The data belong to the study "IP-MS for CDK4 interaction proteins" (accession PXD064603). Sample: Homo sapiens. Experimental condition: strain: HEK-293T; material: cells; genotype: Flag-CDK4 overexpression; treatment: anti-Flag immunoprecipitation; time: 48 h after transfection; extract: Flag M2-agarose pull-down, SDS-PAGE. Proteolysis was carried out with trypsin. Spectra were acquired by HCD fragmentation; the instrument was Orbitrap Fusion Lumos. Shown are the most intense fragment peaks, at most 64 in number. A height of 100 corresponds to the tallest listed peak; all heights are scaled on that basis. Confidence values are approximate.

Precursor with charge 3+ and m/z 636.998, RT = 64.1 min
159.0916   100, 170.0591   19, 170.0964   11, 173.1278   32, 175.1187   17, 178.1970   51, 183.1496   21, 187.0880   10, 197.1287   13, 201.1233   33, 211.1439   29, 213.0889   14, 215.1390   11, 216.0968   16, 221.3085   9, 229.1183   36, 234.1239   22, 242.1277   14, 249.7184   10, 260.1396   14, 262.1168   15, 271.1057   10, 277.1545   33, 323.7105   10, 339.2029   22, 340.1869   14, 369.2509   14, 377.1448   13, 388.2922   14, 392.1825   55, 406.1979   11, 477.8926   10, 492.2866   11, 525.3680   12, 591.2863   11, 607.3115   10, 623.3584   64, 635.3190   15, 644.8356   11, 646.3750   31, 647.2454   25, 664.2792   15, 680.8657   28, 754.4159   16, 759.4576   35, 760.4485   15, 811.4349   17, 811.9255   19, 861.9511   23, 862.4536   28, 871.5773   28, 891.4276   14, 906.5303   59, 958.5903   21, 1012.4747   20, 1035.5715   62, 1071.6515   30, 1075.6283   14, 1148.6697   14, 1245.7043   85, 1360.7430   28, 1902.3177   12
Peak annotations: 159.0916 [imm. W] | 183.1496 [PL-CO internal] | 211.1439 [PL internal] | 213.0889 [DP internal] | 216.0968 [TN internal] | 234.1239 [NF-CO internal] | 260.1396 [a2] | 262.1168 [NF internal] | 340.1869 [PLE internal] | 377.1448 [NFD internal] | 388.2922 [y3] | 623.3584 [y10^2] | 646.3750 [y5] | 647.2454 [b5-NH3] | 664.2792 [b5] | 680.8657 [y11^2] | 754.4159 [y12^2] | 759.4576 [y6] | 811.4349 [y13^2] | 861.9511 [y14^2] | 862.4536 [y14^2 isotope] | 906.5303 [y7] | 1035.5715 [y8] | 1148.6697 [y9] | 1245.7043 [y10] | 1360.7430 [y11]
Interpretation: WTNFDPLEFLEELKK (99%)
Modifications: none; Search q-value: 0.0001; Neutral mass: 1907.972 Da